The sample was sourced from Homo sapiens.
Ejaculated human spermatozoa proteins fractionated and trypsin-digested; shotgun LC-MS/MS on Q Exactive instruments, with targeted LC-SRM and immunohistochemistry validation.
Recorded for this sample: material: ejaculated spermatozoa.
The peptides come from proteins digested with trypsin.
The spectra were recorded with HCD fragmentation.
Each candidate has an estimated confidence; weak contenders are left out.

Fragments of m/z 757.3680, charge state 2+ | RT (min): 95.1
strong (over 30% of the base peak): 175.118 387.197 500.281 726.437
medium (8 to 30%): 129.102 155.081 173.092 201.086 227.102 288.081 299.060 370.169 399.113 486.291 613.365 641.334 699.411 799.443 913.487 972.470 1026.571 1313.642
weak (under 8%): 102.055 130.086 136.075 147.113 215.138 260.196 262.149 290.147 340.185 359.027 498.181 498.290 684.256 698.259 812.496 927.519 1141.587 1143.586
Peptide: AEN[Deamidated]GDLNWIIPDR, 99%
Modified residues: deamidation on N3
Molecular formula: C66H100N18O23
Mass error: +0.4 ppm
Bonds covered: 10 of 12
Measured neutral mass: 1512.721 Da
Order taken from the database: A1-E2, N3-G4
Peaks accounted for: 102.055 imm E, 173.092 a2+, 175.118 y1+, 201.086 b2+, 288.081 internal N[Deamidated]GD, 290.147 y2+, 370.169 y3-NH3+, 387.197 y3+, 500.281 y4+, 613.365 y5+, 698.259 b7-NH3+, 799.443 y6+, 913.487 y7+, 1026.571 y8+, 1141.587 y9+, 1313.642 y11+